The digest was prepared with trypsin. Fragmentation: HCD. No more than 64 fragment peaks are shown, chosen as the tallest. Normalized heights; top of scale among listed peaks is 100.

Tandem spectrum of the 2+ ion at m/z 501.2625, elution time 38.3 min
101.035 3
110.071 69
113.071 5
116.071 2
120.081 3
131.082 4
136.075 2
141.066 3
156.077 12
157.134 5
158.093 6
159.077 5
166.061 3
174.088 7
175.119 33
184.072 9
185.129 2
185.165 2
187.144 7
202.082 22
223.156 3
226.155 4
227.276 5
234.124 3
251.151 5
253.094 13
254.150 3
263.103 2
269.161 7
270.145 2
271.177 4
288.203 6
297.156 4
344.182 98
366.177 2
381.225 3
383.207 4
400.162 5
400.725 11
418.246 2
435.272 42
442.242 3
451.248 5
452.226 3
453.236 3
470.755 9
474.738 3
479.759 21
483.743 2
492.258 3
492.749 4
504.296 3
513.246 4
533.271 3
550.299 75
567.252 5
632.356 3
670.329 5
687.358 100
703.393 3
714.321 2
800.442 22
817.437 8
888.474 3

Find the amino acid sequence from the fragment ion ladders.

Precursor (2+) at m/z 501.2625: neutral mass 1000.510 Da.

y ladder, starting at 19.018 for water plus a proton, read from the C-terminus:
y1 175.119: +156.101 = R
y2 288.203: +113.084 = L/I
y3 435.272: +147.069 = F
y4 550.299: +115.027 = D
y5 687.358: +137.059 = H
y6 800.442: +113.084 = L/I
End of the y ladder to MH+: 201.08 = perhaps N + S (order unknown)

b ions: N-terminus first, starting mass one proton (1.007):
b1 101.035: +100.028 = G with the terminal +43.01
b2 202.082: +101.047 = T
b4 452.226: +250.144 = perhaps H + L/I (order unknown)
b5 567.252: +115.026 = D
b6 714.321: +147.069 = F
Gap between the last b ion and the whole peptide (MH+, less water): 269.19 = perhaps L/I + R (order unknown)

Peptide: (carb)-GTLHDFLR | calculated mass: 1000.509 Da. Caveat: nothing in these steps tells L from I.

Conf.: high, 90%
Matched peaks:
- 175.12: y1
- 288.20: y2
- 435.27: y3
- 550.30: y4
- 687.36: y5
- 344.18: y5++
- 800.44: y6
- 400.73: y6++
- 451.25: y7++
- 101.04: b1
- 202.08: b2
- 452.23: b4
- 567.25: b5
- 714.32: b6
- 158.09: y1-NH3
- 271.18: y2-NH3
- 418.25: y3-NH3
- 533.27: y4-NH3
- 670.33: y5-NH3
- 442.24: y7-H2O++
- 184.07: b2-H2O
- 297.16: b3-H2O
- 174.09: a2
- 492.26: precursor-H2O++
- 492.75: precursor-NH3++
- 223.16: int(LH-CO)
- 251.15: int(LH)
- 253.09: int(HD)
- 263.10: int(DF)
- 366.18: int(LHD)
- 400.16: int(HDF)
- 513.25: int(LHDF)
- 110.07: imm. H
- 120.08: imm. F